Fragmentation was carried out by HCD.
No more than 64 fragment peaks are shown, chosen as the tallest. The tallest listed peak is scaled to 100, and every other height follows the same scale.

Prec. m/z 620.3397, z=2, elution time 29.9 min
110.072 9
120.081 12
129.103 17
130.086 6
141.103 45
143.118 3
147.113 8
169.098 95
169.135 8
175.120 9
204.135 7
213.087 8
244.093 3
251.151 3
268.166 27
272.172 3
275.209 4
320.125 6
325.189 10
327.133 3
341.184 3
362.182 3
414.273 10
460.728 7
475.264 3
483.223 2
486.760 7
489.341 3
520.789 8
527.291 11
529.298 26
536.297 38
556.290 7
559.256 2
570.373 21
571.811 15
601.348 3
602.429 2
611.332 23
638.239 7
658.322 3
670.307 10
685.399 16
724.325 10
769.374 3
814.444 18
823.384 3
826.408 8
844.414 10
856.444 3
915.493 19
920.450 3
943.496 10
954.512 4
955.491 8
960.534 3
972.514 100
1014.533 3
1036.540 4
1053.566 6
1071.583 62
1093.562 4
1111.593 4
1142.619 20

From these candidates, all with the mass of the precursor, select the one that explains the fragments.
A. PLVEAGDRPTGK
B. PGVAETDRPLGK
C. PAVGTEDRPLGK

(C)

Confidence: confident, 99%
Fragment matches: 129.103 = y1-H2O; 130.086 = y1-NH3; 141.103 = a2; 147.113 = y1; 169.098 = b2; 204.135 = y2; 268.166 = b3; 325.189 = b4; 414.273 = y4; 486.760 = y9^2; 527.291 = y10-H2O^2; 536.297 = y10^2; 570.373 = y5; 571.811 = y11^2; 611.332 = p-H2O^2; 670.307 = b7; 685.399 = y6; 814.444 = y7; 826.408 = b8; 915.493 = y8; 954.512 = y9-H2O; 955.491 = y9-NH3; 972.514 = y9; 1036.540 = b10; 1053.566 = y10-H2O; 1071.583 = y10; 1093.562 = b11; 1142.619 = y11